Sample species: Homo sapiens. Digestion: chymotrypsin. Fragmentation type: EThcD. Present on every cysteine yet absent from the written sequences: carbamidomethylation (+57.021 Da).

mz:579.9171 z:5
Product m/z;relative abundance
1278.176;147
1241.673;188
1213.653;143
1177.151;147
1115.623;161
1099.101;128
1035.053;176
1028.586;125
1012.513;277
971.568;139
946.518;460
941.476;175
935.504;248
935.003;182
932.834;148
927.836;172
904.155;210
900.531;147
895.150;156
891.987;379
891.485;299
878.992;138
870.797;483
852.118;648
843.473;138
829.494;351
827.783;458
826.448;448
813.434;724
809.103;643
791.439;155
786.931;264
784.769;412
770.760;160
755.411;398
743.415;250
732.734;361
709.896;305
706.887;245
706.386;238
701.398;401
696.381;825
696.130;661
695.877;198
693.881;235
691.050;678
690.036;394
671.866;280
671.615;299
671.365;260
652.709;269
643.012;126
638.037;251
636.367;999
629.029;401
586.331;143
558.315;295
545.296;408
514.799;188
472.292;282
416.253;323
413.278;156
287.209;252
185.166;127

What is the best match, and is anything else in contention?
VAVEERKAAGSRDVSLAKADAAPDEKVL
Estimated confidence: confident, 99%
Could also be: none found

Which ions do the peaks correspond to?
y27^3 (932.834); z4 (472.292); z7 (755.411); z8 (826.448); z9 (941.476); z10 (1012.513); z14^2 (706.386); z16^2 (813.434); z17^2 (891.485); z18^2 (935.003); z21^3 (690.036); z23^3 (784.769); z24^3 (827.783); z25^3 (870.797); b22^3 (732.734); c3 (287.209); c4 (416.253); c5 (545.296); c6 (701.398); c7 (829.494); c8 (900.531); c9 (971.568); c10 (1028.586); c10^2 (514.799); c11 (1115.623); c11^2 (558.315); c12^2 (636.367); c13^2 (693.881); c14^2 (743.415); c15^2 (786.931); c16^2 (843.473); c17^2 (878.992); c17^3 (586.331); c18^3 (629.029); c19^3 (652.709); c20^3 (691.050); c23^3 (770.760); c24^3 (809.103); c25^3 (852.118); c27^3 (927.836); z14^2+i (706.887); z17^2+i (891.987); z18^2+i (935.504)

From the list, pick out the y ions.
y27.